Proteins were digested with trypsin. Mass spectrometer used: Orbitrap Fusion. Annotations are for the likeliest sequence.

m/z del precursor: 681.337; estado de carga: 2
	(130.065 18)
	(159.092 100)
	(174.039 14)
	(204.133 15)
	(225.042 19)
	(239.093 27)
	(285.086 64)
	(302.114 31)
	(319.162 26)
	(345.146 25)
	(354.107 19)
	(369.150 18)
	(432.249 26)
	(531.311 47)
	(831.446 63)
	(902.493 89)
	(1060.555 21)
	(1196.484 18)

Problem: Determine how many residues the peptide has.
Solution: Its length is 14 residues.

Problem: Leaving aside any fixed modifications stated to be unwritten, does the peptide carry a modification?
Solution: Negative.

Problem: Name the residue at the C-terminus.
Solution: K, lysine.

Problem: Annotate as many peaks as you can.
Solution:
ion	m/z
y2	204.133
y3	319.162
y4	432.249
y5	531.311
y9	831.446
y10	902.493
y12	1060.555
b2	302.114
imm W	159.092

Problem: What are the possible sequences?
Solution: WDSAAGGSVVLDGK
Conf.: 99%